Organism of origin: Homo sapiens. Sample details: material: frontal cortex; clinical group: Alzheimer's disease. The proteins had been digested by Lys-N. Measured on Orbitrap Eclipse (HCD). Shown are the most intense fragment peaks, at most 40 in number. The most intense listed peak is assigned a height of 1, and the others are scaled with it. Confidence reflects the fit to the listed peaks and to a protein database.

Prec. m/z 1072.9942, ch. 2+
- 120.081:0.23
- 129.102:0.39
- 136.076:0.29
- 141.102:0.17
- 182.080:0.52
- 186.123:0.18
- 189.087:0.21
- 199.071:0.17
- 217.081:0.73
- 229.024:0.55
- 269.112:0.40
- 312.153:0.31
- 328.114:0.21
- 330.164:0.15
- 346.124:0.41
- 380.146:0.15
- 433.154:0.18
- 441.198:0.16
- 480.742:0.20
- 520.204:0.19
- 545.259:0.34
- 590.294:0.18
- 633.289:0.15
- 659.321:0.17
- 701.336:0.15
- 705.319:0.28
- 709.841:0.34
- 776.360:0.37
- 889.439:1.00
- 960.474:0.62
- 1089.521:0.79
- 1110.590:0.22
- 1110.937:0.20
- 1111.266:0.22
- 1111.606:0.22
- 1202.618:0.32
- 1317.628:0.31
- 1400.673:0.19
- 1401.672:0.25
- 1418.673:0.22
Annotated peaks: y1 +Y = 182.080, y2 +S = 269.112, b5 = 590.294, b6 +D = 705.319, b7 +A = 776.360, b8 +I = 889.439, b9 +A = 960.474, b9(2+) = 480.742, b10 +E = 1089.521, b10(2+) = 545.259, b11 +L = 1202.618, b12 +D = 1317.628, b12(2+) = 659.321, b13 +T = 1418.673, b13(2+) = 709.841, y3-H2O = 380.146, b13-H2O = 1400.673, b13-NH3(2+) = 701.336, DT-CO internal = 189.087, DT-H2O internal = 199.071, DT internal = 217.081, LDT-H2O internal = 312.153, SEE-H2O internal = 328.114, LDT internal = 330.164, SEE internal = 346.124, SEES internal = 433.154, imm F = 120.081, imm Y = 136.076, b13-H2O 13C = 1401.672
Top hit: KAAFD[+57.0215]DAIAELDTLSEESY (uncertain, 40%); alternatively K[+57.0215]AAFDDAIAELDTLSEESY (outside chance, 20%); alternatively [+57.0215]-KAAFDDAIAELDTLSEESY (outside chance, 20%); alternatively KAAFDD[+57.0215]AIAELDTLSEESY (outside chance, 5%)
The peaks do not settle the modification site.